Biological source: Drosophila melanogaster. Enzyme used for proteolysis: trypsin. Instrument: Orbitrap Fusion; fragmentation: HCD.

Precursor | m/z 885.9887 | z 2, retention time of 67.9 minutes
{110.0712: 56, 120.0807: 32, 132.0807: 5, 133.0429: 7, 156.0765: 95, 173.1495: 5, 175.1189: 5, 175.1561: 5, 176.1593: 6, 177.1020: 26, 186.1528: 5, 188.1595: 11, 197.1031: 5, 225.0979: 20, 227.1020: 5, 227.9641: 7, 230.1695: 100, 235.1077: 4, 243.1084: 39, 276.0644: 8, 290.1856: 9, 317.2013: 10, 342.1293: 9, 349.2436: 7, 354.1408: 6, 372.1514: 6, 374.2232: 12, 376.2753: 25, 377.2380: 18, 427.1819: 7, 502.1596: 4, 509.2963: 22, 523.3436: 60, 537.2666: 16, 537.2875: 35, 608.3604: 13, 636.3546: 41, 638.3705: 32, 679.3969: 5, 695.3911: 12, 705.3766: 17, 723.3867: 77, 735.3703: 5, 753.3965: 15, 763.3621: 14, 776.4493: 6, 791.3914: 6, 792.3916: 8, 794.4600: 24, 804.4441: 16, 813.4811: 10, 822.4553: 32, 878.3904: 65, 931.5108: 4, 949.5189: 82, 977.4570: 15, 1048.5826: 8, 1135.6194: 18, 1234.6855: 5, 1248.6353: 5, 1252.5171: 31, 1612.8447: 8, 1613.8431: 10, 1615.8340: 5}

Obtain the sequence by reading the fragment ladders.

Charge 2+ and m/z 885.9887 put the neutral mass of the precursor at 1769.963 Da.

For the y series, read from the C-terminus and start from water plus a proton (19.018):
y1 376.2753: +357.2575 = K(+229.16)
y2 523.3436: +147.0683 = F
y3 638.3705: +115.0269 = D
y4 753.3965: +115.0260 = D
y6 949.5189: +196.1224 = possibly P + V (order not shown)
y7 1048.5826: +99.0637 = V
y8 1135.6194: +87.0368 = S
y9 1234.6855: +99.0661 = V
How far from the last y ion to MH+? 536.28 = unidentified residues

Take a proton (1.007) as the start and read the b series from the N-terminus:
b1 317.2013: +316.1940 = S with the terminal +229.16
b2 374.2232: +57.0219 = G
b3 537.2875: +163.0643 = Y
b4 636.3546: +99.0671 = V
b5 723.3867: +87.0321 = S
b6 822.4553: +99.0686 = V
b? 1248.6353: +426.1800 = unidentified residues
Final b -> MH+ less water: 504.32 = possibly F + K(+229.16) (order not shown)

Partial sequence: (tmt)-SGYVSV<gap 196.1224>DDFK(tmt).

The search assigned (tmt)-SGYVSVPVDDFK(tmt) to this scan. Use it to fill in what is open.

196.1224 Da is PV, whose residues add up to 196.121.
Whole peptide: calculated 1769.961 Da, measured 1769.963.

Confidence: 99%
Assigned peaks:
  376.28 y1
  523.34 y2
  638.37 y3
  753.40 y4
  949.52 y6
  1048.58 y7
  1135.62 y8
  1234.69 y9
  317.20 b1
  374.22 b2
  537.29 b3
  636.35 b4
  723.39 b5
  822.46 b6
  1248.64 b10
  931.51 y6-H2O
  705.38 b5-H2O
  804.44 b6-H2O
  509.30 a3
  608.36 a4
  695.39 a5
  794.46 a6
  427.18 internal-PVDD
  120.08 immonium F
  230.17 whole tag